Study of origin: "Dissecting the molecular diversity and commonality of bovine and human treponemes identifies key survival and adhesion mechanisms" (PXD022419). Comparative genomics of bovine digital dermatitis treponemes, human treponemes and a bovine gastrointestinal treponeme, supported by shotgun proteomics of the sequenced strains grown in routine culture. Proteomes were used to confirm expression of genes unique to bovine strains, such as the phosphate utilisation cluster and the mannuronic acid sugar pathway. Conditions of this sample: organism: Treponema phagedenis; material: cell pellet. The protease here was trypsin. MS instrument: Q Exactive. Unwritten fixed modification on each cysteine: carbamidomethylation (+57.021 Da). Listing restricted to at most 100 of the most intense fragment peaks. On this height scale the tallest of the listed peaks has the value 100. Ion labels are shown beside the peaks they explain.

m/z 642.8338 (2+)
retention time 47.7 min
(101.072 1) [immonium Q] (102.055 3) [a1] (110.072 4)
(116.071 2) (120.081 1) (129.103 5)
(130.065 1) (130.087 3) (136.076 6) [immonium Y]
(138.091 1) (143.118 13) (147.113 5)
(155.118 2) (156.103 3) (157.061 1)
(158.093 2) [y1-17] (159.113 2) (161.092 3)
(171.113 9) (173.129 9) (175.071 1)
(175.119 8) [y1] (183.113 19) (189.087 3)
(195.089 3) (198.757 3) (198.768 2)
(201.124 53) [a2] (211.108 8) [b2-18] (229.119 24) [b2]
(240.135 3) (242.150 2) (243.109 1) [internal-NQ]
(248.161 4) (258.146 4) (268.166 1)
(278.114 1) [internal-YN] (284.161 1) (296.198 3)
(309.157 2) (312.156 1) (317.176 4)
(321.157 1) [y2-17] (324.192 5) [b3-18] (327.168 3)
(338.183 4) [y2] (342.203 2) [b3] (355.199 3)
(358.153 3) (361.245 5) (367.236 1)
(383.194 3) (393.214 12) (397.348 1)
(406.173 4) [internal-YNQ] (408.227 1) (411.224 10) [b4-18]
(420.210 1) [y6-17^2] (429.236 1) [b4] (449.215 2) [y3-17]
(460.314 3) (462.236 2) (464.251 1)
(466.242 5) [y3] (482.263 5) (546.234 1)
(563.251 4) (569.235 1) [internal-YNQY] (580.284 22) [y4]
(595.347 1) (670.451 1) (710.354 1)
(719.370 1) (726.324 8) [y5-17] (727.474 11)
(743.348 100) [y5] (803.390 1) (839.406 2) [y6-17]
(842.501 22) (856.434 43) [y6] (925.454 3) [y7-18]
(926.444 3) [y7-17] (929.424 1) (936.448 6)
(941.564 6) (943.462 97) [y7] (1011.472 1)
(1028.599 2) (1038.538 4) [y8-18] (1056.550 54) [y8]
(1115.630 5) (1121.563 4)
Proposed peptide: EVLSIYNQYR (almost certain)
Mods: none
Elemental formula: C58H89N15O18
Calculated monoisotopic mass: 1283.6510 Da
Precursor mass error: +1.6 ppm
Precursor neutral mass: 1283.653 Da
Stretches of unproven order: E1-V2
Further peaks fit a co-eluting peptide: GLSSVDGPIVITK (2+, m/z 643.37): y1 147.113, b2 171.113, y2 248.161, b3 258.146, y3 361.245, y4 460.314, y6 670.451, y7 727.474, y8 842.501, y9 941.564, y10 1028.599, y11 1115.630